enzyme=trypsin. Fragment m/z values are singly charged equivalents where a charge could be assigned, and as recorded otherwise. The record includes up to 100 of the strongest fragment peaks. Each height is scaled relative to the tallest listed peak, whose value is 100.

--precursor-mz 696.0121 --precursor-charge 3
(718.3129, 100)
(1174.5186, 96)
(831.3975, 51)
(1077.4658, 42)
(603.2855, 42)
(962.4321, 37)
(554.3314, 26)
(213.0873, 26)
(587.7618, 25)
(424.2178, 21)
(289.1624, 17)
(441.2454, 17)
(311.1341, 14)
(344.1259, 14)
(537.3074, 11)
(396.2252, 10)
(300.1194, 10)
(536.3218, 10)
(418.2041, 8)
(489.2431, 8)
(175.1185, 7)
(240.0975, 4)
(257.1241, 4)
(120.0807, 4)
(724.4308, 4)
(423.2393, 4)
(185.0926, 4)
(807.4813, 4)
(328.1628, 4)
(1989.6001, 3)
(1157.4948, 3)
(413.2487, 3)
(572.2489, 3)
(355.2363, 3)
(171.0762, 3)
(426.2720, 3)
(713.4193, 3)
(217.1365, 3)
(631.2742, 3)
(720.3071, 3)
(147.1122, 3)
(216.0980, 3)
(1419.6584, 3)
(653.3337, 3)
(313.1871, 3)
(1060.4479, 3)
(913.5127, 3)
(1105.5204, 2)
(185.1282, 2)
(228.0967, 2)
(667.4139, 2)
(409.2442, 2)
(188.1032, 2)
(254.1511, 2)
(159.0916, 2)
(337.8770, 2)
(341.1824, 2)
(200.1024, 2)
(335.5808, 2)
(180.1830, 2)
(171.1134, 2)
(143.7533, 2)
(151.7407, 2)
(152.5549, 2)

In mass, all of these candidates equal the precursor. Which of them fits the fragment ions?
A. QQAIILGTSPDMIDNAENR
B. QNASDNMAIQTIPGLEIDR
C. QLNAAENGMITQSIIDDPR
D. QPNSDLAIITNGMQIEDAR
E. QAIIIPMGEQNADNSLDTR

Option A, QQAIILGTSPDMIDNAENR.

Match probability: 99%
Assignments:
ion	m/z
y6	718.3129
y10	1174.5186
y7	831.3975
y9	1077.4658
y5	603.2855
y8	962.4321
b5	554.3314
int(PD)	213.0873
y10++	587.7618
b4-NH3	424.2178
y2	289.1624
b4	441.2454
b3-NH3	311.1341
int(PDM)	344.1259
b5-NH3	537.3074
int(SPD)	300.1194
b5-H2O	536.3218
y3	418.2041
y4	489.2431
y1	175.1185
b2-NH3	240.0975
b2	257.1241
b7	724.4308
b4-H2O	423.2393
int(SP)	185.0926
b8-H2O	807.4813
b3	328.1628
y10-NH3	1157.4948
a4	413.2487
int(QAII)	426.2720
y11++	631.2742
int(QAI)	313.1871
y9-NH3	1060.4479
int(AI)	185.1282
b6	667.4139
int(QA)	200.1024
int(LG)	171.1134